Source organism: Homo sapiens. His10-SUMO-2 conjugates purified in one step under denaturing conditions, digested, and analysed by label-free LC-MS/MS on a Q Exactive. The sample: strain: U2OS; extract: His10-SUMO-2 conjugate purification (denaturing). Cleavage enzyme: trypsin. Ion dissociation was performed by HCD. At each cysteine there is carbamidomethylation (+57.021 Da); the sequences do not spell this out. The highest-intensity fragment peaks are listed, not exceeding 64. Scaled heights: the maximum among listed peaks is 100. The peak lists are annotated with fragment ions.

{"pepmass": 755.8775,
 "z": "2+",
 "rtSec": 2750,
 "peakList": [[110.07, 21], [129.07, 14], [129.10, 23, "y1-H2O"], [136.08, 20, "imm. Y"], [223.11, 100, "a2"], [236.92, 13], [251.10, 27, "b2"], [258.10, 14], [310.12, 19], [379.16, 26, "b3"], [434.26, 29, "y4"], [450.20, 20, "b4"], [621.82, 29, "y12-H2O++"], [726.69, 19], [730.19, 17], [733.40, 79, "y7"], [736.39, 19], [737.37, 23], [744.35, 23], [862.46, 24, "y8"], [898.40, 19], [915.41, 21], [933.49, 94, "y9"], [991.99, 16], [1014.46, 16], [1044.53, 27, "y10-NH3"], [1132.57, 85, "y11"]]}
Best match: SYQAQAEGEISLSK
Confidence: high
PTMs: none | Elemental formula: C64H103N17O25 | Intensity explained: 70% | Source protein: SH3 and multiple ankyrin repeat domains protein 1 (SHANK1, Q9Y566) | Residues: 564-577